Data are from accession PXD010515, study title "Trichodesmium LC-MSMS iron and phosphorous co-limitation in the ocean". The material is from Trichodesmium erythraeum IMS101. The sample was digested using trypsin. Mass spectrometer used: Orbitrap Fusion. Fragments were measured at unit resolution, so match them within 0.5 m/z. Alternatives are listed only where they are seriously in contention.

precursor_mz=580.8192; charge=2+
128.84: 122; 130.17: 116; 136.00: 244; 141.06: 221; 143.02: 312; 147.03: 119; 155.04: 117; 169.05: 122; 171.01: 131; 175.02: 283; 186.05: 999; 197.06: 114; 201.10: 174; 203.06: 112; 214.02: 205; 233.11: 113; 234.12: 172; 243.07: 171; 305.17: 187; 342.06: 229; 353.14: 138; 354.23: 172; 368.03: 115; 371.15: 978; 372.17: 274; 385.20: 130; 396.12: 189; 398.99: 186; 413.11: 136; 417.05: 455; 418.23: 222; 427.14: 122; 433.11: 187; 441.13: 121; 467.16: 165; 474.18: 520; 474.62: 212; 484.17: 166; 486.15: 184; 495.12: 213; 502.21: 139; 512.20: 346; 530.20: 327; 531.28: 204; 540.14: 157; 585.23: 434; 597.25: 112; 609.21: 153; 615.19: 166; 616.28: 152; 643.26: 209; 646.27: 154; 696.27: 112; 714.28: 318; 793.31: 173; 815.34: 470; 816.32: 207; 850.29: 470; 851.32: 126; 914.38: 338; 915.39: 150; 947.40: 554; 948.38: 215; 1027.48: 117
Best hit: NVPGFDLIASK (very strong)
Mods: none; Molecular formula: C53H85N13O16; Precursor error: +0.1 ppm; From protein: Peptidase M48, Ste24p (Tery_0762, Q117Y5); Order not fixed by the main ion series: N1-V2, D6-I8
Labelled peaks:
147.03 → y1
234.12 → y2
305.17 → y3
646.27 → y6
793.31 → y7
850.29 → y8
947.40 → y9
474.18 → y9++
214.02 → b2
368.03 → b4
197.06 → b2-NH3
186.05 → a2
851.32 → y8 isotope
948.38 → y9 isotope